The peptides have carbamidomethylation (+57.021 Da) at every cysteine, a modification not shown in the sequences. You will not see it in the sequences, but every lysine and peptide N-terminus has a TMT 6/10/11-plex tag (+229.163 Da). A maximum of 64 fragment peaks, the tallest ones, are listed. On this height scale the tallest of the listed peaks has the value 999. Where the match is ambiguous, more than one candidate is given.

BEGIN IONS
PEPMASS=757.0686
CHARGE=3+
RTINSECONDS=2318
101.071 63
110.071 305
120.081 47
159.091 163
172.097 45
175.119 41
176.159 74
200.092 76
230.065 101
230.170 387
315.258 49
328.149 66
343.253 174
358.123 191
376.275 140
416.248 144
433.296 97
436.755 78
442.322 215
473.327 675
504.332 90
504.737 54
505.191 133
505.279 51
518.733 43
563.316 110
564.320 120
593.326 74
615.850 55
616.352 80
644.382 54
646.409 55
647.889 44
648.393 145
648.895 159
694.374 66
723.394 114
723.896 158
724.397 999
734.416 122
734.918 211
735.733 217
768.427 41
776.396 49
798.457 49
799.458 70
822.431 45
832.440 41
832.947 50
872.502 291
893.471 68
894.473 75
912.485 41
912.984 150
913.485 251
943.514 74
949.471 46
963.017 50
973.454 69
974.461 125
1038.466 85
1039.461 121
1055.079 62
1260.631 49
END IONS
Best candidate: M(ox)PENILWMHPEAAQK - high, 85%
Monoisotopic mass: 2268.1801 Da; Precursor mass error: +1.7 ppm; Backbone bonds with an ion: 6 of 14; Observed mass: 2268.184 Da; Order taken from the database: M1-L6, W7-M8, P10-E11
Marked peaks: 101.07 is immonium Q, 110.07 is immonium H, 159.09 is immonium W, 230.17 is tag ion, 376.28 is y(1), 436.76 is y(6)++, 504.33 is y(2), 505.28 is y(7)++, 646.41 is y(4), 735.73 is precursor-CH4SO+++, 872.50 is y(6), 943.51 is b(6), 1260.63 is b(8)

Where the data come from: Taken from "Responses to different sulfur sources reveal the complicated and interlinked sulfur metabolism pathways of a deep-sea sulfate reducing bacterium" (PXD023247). The sample material stems from Oceanidesulfovibrio marinus. Recorded for this sample: run type: fraction series; strain: CS1; material: cells. The digestion used trypsin. The spectra come from Q Exactive Plus, and fragmentation was by HCD.